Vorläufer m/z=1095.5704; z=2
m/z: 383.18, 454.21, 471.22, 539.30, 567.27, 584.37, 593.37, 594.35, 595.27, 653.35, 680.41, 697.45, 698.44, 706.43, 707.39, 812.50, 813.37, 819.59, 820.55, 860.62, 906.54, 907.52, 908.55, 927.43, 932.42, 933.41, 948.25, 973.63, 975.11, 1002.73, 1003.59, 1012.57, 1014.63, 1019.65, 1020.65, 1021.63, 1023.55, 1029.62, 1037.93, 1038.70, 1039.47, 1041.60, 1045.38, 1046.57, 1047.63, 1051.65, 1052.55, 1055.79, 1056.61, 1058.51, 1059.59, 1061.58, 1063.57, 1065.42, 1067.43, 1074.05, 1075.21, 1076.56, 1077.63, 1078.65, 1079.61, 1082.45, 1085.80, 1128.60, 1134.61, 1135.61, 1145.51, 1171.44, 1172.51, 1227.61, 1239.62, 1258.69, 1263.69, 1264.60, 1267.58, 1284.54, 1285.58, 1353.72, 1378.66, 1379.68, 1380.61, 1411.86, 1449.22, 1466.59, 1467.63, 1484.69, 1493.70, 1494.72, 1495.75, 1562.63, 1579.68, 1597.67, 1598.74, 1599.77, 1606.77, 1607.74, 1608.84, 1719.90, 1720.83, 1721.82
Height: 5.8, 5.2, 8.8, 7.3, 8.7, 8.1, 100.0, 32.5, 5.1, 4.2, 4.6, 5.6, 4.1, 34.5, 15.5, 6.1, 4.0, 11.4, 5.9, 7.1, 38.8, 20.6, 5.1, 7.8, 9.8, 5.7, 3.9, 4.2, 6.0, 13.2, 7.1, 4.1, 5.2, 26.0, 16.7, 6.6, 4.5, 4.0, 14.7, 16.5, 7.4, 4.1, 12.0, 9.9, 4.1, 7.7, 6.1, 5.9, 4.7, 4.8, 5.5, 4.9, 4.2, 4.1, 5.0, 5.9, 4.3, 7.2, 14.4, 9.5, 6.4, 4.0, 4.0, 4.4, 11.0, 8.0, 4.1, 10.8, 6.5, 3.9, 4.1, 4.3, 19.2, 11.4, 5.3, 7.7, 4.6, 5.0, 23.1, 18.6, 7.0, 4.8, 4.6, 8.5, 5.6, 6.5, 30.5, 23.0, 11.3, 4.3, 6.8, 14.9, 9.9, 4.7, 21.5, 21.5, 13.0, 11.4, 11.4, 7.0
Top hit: DAGNIIIDDEDISLLPLHAR, very high
Elemental formula: C95H156N26O33
Error: -3.0 ppm
Matched intensity: 67%
Bonds covered: 14 of 19
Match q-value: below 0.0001
Neutral mass: 2189.126 Da
Peaks accounted for:
y3: 383.18
b5-NH3: 454.21
b5: 471.22
b6-NH3: 567.27
b6: 584.37
y5: 593.37
y5 M+1: 594.35
b7-NH3: 680.41
b7: 697.45
y6: 706.43
y6 M+1: 707.39
b8: 812.50
b8 M+1: 813.37
y7: 819.59
y7 M+1: 820.55
y8: 906.54
y8 M+1: 907.52
b9: 927.43
y18++: 1002.73
y9: 1019.65
y9 M+1: 1020.65
y19++: 1037.93
y10: 1134.61
y10 M+1: 1135.61
b11: 1171.44
b11 M+1: 1172.51
y11: 1263.69
y11 M+1: 1264.60
b12-NH3: 1267.58
b12: 1284.54
b12 M+1: 1285.58
y12: 1378.66
y12 M+1: 1379.68
b14-H2O: 1466.59
b14: 1484.69
y13: 1493.70
y13 M+1: 1494.72
b15-H2O: 1579.68
b15: 1597.67
b15 M+1: 1598.74
y14: 1606.77
y14 M+1: 1607.74
y15: 1719.90
y15 M+1: 1720.83

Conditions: The peptides come from proteins digested with trypsin. The mass spectrometer used for acquisition was LTQ Orbitrap Velos. Fragment m/z values are accurate only to about 0.5.